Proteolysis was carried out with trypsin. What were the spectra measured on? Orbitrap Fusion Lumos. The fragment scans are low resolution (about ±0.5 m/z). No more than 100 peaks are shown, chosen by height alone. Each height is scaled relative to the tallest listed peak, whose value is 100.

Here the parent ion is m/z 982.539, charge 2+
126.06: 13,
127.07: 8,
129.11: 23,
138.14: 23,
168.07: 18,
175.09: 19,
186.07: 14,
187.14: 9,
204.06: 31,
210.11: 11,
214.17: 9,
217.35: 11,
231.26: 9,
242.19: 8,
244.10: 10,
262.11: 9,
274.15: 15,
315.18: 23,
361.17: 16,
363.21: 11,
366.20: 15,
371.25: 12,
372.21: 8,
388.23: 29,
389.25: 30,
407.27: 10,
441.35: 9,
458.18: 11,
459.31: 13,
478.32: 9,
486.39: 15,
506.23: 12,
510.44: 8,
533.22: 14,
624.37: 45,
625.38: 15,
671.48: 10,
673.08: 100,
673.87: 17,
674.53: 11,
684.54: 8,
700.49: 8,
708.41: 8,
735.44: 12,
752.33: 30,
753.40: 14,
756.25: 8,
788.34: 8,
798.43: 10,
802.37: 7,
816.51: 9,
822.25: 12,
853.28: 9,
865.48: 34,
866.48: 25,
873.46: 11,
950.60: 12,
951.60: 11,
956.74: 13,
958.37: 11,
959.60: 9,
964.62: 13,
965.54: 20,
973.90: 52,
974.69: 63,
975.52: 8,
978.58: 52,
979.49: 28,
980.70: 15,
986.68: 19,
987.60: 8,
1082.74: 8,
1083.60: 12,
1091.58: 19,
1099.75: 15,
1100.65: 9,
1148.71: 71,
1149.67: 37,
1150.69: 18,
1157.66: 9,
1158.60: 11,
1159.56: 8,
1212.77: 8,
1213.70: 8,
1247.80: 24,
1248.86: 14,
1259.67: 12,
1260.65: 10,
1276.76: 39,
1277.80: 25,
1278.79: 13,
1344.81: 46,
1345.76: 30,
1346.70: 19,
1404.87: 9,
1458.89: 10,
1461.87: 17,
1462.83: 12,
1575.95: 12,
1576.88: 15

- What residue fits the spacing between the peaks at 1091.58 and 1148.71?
  A difference of 57.13 is observed; it matches glycine (G), residue mass 57.02.

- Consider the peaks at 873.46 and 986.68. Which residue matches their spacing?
  Observed 113.22, residue mass 113.08, matched to leucine or isoleucine (L/I).

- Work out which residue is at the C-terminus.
  Arginine (R)

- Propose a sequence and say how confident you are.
  KLFNGQQGIIIQNFSTR
Est. probability: 99%

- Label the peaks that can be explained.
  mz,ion
1148.71,y10
978.58,y8
973.90,p-H2O++
624.37,y5
1276.76,y11
1149.67,y10 isotope
865.48,y7
752.33,y6
389.25,b3
979.49,y8 isotope
1277.80,y11 isotope
986.68,b9
1091.58,y9
175.09,y1
1461.87,y13
486.39,b4-NH3
625.38,y5 isotope
1099.75,b10
753.40,y6 isotope
1462.83,y13 isotope
371.25,b3-H2O
1575.95,y14
363.21,y3
873.46,b8
671.48,b6-NH3
798.43,b7-H2O
1100.65,b10 isotope
816.51,b7
214.17,a2
1404.87,y12
1212.77,b11
987.60,b9 isotope
1082.74,b10-NH3
510.44,y4
242.19,b2

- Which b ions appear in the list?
  b2, b3, b7, b8, b9, b10 and b11.